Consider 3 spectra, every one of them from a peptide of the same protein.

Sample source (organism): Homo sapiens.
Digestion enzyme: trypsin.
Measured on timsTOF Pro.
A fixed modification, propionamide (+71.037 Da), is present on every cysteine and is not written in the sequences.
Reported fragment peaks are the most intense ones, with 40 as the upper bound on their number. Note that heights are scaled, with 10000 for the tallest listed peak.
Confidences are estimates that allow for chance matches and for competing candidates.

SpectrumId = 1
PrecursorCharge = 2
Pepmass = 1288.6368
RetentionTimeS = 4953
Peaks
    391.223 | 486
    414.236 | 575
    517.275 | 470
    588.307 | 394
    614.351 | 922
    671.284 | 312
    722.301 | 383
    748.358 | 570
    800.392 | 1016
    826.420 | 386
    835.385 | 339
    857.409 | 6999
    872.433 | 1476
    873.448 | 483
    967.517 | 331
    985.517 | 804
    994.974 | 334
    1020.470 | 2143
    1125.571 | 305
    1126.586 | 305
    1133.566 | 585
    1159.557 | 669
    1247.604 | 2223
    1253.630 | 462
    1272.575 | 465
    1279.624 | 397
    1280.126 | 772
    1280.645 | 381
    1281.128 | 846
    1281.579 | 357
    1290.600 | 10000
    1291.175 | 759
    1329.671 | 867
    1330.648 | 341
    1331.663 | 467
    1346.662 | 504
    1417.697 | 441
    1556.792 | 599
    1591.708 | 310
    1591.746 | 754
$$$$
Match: ITAQSIEELCAVNLYGPDAQVDR (prob. 99%)
Labelled peaks: b4 = 414.236; y4 = 517.275; y5 = 588.307; b6 = 614.351; y7 = 800.392; y8 = 857.409; b8 = 872.433; b9-H2O = 967.517; b9 = 985.517; y9 = 1020.470; y10 = 1133.566; b10 = 1159.557; y11 = 1247.604; prec-H2O++ = 1279.624; prec-NH3++ = 1280.126; b12 = 1329.671; y12 = 1346.662; y13 = 1417.697; b14 = 1556.792; y14 = 1591.746

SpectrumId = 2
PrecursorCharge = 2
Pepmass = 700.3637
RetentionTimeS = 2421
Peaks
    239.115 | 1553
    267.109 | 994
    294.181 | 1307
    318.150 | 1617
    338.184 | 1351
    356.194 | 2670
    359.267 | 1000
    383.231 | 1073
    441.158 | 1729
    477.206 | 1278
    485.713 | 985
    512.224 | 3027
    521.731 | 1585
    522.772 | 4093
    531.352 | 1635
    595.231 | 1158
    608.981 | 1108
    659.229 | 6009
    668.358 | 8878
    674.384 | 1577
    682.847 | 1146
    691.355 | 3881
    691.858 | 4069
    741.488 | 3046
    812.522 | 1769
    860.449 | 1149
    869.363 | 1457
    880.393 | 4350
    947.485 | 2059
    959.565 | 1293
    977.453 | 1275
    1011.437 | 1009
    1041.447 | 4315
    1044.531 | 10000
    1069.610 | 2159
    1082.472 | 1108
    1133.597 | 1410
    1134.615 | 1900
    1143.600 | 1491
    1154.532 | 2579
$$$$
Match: HECM[+15.9949]APLTALVK (prob. 99%)
Labelled peaks: a2 = 239.115; b2 = 267.109; y3 = 359.267; int(APLT) = 383.231; b3 = 441.158; b8++ = 485.713; b9-H2O++ = 512.224; y5 = 531.352; b5-CH4SO = 595.231; b5 = 659.229; prec-CH4SO++ = 668.358; prec-H2O++ = 691.355; prec-H2O++ iso1 = 691.858; y7 = 741.488; y8 = 812.522; b7 = 869.363; y9 = 959.565; b9-CH4SO = 977.453; b9 = 1041.447; y10-CH4SO = 1069.610; y10 = 1133.597; b10 = 1154.532

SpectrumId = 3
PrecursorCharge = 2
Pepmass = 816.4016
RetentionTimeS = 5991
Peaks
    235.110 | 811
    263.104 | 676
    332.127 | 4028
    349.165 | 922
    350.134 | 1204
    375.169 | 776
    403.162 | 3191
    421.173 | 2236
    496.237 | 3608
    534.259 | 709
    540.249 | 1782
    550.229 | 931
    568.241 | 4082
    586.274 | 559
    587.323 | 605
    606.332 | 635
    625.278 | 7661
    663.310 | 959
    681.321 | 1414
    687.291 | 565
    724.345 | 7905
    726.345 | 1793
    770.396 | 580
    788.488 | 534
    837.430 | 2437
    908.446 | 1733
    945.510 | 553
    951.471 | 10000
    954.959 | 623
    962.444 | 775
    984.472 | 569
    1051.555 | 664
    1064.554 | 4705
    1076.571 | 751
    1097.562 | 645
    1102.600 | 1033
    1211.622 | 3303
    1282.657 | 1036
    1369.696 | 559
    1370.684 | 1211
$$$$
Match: DFSAFINLVEFCR (prob. 99%)
Labelled peaks: a2 = 235.110; b2 = 263.104; b3-H2O = 332.127; y2 = 349.165; b3 = 350.134; b4-H2O = 403.162; b4 = 421.173; y3 = 496.237; a5 = 540.249; b5-H2O = 550.229; b5 = 568.241; y4 = 625.278; b6-H2O = 663.310; b6 = 681.321; y5 = 724.345; y6 = 837.430; b8 = 908.446; y7 = 951.471; y8 = 1064.554; y9 = 1211.622; y10 = 1282.657; y11 = 1369.696

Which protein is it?
DNA-dependent protein kinase catalytic subunit (PRKDC, P78527).